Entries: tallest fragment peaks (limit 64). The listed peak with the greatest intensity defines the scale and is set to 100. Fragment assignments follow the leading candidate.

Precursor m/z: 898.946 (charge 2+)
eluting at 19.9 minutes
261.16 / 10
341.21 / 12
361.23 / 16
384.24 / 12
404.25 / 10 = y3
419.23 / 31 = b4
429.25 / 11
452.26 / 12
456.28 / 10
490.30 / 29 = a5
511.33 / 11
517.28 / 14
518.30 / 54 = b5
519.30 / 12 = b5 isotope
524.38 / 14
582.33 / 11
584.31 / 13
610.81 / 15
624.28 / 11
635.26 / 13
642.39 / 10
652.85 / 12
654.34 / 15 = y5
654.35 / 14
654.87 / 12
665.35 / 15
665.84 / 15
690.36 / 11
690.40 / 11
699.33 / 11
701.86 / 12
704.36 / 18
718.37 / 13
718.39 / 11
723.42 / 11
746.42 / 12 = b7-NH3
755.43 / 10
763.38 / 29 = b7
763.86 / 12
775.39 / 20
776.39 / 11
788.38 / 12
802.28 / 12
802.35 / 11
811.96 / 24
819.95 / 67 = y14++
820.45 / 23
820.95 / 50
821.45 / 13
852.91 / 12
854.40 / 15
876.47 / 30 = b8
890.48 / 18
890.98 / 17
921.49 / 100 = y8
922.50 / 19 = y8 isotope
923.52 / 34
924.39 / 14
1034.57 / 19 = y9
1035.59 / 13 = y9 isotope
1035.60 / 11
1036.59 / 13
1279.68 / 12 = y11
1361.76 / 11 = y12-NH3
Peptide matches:
- ASPYVNMIPGLSYQEK	90%
Monoisotopic mass: 1795.8815 Da | Backbone bonds with an ion: 7 of 15 | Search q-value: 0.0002 | Organism: Saccharomyces cerevisiae

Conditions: The biological material was derived from Saccharomyces cerevisiae. Digest: trypsin. The fragment scans are low resolution (about ±0.5 m/z).